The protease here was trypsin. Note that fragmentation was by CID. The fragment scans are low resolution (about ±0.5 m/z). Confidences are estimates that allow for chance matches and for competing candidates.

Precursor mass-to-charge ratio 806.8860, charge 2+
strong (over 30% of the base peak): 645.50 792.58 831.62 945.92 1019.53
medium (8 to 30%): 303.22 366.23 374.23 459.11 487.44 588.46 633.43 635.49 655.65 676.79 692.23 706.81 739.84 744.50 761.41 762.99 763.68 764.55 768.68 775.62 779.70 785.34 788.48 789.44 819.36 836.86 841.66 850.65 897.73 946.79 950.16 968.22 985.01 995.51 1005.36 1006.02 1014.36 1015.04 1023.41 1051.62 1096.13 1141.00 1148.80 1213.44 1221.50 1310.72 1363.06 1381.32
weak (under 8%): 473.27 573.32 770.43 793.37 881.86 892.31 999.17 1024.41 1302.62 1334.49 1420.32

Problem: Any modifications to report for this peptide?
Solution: No, nothing to report.

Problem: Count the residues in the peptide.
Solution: It has 16 residues.

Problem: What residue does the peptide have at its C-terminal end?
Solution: Arginine (R).

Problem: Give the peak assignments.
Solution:
303.22 → y3
374.23 → y4
487.44 → y5
588.46 → y6
645.50 → y7
744.50 → y8
831.62 → y9
1019.53 → y11
1148.80 → y12
763.68 → y15^2
366.23 → b3
1310.72 → b13
633.43 → b6-H2O
1221.50 → b12-H2O

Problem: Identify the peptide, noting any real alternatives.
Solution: SYDVEGMSVGTIAAGR - 99%

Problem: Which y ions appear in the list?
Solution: y3, y4, y5, y6, y7, y8, y9, y11, y12 and y15.

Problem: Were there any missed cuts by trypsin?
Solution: None were missed.